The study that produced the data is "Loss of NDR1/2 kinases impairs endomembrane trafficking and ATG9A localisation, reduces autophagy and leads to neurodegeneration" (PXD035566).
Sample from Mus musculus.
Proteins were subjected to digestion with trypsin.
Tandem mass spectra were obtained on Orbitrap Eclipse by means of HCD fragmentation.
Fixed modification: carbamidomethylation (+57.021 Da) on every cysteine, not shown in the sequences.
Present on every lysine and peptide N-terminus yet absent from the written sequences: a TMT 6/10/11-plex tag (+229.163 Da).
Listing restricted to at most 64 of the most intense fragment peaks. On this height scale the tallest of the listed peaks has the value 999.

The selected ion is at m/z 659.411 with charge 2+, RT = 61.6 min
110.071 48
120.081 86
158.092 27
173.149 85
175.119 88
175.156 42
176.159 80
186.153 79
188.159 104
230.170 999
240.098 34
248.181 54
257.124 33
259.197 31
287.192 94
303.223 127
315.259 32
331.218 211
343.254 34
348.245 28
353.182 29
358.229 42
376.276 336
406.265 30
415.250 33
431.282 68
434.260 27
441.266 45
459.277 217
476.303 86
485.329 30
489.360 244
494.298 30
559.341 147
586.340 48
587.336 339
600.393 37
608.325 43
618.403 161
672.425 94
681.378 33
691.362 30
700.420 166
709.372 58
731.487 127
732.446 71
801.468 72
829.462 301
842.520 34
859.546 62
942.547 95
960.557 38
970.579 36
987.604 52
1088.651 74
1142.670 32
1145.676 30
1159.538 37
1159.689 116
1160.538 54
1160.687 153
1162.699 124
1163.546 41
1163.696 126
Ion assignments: y1 = 376.28, y2 = 489.36, y3 = 618.40, y4 = 731.49, y5 = 859.55, y6 = 987.60, b1 = 331.22, b2 = 459.28, b3 = 587.34, b4 = 700.42, b5 = 829.46, b6 = 942.55, y3-H2O = 600.39, y5-NH3 = 842.52, y6-NH3 = 970.58, b2-H2O = 441.27, a1 = 303.22, a2 = 431.28, a3 = 559.34, a4 = 672.43, a5 = 801.47, int QQ = 257.12, intact tag = 230.17
Candidate peptides:
1. TQQLELK, 50%
2. TQQLEIK, 50%
Measured neutral mass: 1316.807 Da